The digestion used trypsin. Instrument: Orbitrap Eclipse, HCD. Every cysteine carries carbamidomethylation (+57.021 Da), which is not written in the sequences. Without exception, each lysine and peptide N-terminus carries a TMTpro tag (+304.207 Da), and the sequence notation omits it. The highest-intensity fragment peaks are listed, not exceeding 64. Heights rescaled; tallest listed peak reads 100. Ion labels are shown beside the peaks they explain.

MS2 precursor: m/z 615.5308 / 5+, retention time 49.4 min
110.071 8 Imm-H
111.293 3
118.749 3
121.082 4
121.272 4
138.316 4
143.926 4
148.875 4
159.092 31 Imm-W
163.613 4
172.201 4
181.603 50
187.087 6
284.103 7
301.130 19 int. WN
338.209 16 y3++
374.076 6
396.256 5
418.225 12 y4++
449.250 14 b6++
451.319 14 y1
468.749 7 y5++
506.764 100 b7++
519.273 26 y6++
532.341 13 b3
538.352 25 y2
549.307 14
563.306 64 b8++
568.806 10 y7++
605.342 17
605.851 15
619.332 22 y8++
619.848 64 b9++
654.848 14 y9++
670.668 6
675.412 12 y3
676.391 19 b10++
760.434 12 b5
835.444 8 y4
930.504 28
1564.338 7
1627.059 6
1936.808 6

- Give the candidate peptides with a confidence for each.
  VGAPMHDLLLWNNATVTTCHSK 0.99

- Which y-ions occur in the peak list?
  y1, y2, y3, y4, y5, y6, y7, y8 and y9.

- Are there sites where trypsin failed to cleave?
  There are none.

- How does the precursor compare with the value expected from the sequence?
  Calculated m/z: 615.5300; error: +1.4 ppm.

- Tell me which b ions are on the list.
  b3, b5, b6, b7, b8, b9 and b10.